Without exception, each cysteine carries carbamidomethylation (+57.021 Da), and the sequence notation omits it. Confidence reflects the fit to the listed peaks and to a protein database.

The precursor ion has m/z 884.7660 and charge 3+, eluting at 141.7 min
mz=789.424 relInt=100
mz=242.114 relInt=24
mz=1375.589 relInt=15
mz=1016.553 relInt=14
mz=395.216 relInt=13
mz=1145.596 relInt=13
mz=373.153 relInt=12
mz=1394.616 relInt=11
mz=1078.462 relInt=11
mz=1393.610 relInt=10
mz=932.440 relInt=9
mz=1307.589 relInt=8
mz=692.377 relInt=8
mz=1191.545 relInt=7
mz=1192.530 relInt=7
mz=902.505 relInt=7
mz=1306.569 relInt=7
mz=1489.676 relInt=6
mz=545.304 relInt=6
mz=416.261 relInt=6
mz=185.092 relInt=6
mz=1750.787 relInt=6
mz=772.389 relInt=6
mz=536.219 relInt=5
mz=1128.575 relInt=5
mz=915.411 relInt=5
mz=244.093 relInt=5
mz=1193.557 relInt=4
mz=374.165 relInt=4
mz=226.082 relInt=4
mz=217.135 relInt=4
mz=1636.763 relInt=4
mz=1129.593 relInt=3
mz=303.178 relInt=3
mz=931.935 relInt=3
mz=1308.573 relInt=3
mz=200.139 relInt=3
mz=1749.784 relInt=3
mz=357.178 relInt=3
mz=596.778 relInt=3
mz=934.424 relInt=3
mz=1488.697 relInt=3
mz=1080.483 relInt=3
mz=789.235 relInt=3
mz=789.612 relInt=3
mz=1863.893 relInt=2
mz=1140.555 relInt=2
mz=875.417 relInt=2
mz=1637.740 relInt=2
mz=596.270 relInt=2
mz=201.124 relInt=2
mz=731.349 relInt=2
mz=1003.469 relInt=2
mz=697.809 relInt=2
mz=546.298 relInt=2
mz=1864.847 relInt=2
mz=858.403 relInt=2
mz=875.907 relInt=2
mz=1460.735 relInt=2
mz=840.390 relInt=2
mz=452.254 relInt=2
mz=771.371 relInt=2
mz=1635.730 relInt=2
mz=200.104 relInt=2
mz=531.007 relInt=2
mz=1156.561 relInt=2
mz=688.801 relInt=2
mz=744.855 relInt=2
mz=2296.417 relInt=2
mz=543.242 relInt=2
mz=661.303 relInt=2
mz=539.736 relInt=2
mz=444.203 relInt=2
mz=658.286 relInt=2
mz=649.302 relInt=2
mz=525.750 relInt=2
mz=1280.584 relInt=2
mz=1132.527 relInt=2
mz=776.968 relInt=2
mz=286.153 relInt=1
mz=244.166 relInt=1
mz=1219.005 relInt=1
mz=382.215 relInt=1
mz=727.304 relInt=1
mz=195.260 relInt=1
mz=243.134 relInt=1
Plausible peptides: unidentified

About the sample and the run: Origin (species): Cricetulus griseus. Recorded for this sample: strain: CHO-K1 (monoclonal antibody producing); material: cells; medium: SFM-II; treatment: 37 °C (no shift). The digestion used trypsin. The peptide ions were fragmented by HCD; the mass spectrometer was Orbitrap Eclipse.